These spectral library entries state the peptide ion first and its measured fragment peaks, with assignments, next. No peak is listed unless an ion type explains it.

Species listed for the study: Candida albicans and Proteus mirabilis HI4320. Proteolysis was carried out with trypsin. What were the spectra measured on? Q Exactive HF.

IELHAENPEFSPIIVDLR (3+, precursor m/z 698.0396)
(120.081,70) imm. F
(175.118,24) y1
(183.149,41) internal-PI-CO
(199.107,31) internal-PE-CO
(209.104,11) internal-HA
(211.143,19) internal-PI
(227.102,40) internal-PE
(243.135,9) b2
(288.202,100) y2
(324.229,12) internal-PII
(493.276,11) b4
(502.291,15) y4
(564.310,13) b5
(615.379,24) y5
(693.356,14) b6
(728.463,13) y6
(807.392,40) b7
(825.514,31) y7
(859.958,9) y15-H2O++
(912.541,13) y8
(1059.624,16) y9
Confidence: 0.99

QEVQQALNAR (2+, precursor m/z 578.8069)
(158.092,18) y1-NH3
(175.119,44) y1
(186.087,7) internal-NA
(200.103,7) internal-QA
(228.134,30) internal-VQ
(229.131,10) y2-NH3
(230.113,43) a2
(240.098,100) b2-H2O
(241.080,26) b2-NH3
(246.156,20) y2
(257.124,11) internal-QQ
(258.108,42) b2
(299.170,9) internal-ALN
(328.161,5) internal-QQA
(339.167,30) b3-H2O
(340.148,19) b3-NH3
(343.173,20) y3-NH3
(356.193,9) internal-VQQ
(357.176,16) b3
(360.198,40) y3
(427.230,6) internal-VQQA
(467.223,12) b4-H2O
(473.283,46) y4
(527.292,6) y5-NH3
(544.320,85) y5
(569.800,7) parent-H2O++
(595.284,6) b5-H2O
(596.267,6) b5-NH3
(655.355,21) y6-NH3
(666.319,6) b6-H2O
(672.378,81) y6
(783.410,45) y7-NH3
(800.437,76) y7
(882.478,5) y8-NH3
(899.504,65) y8
Confidence: 0.99